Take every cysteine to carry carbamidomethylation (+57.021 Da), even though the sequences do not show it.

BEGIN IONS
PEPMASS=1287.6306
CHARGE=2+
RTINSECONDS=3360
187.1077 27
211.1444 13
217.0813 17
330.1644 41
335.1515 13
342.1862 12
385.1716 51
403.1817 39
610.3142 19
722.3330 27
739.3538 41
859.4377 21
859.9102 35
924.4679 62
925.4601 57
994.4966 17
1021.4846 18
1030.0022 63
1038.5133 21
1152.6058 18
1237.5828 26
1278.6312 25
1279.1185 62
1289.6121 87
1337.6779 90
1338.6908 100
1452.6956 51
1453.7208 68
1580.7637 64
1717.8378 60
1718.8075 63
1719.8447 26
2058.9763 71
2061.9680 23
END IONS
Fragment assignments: 335.15 -> y_2, 610.31 -> y_4, 739.35 -> y_5, 924.47 -> y_7, 1038.51 -> y_8, 1337.68 -> y_10, 1452.70 -> y_11, 1580.76 -> y_12, 1717.84 -> y_13, 2058.98 -> y_16, 1030.00 -> y_16(2+), 187.11 -> b_2, 403.18 -> b_4, 994.50 -> b_9, 1237.58 -> b_11, 722.33 -> y_5-17, 1021.48 -> y_8-17, 385.17 -> b_4-18, 1278.63 -> p-18(2+), 1279.12 -> p-17(2+), 211.14 -> internal LP, 217.08 -> internal SE, 330.16 -> internal SEL, 342.19 -> internal PIM, 1338.69 -> y_10 M+1
Match: SVSELPIMHQDWLNGKEFKCR 99%
Formula: C113H176N32O33S2; Calculated mass: 2573.2519 Da

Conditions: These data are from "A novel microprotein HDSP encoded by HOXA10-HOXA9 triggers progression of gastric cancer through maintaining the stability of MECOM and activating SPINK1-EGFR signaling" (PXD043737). organism=Homo sapiens. For digestion, trypsin was used. Which instrument and fragmentation? Q Exactive HF and HCD.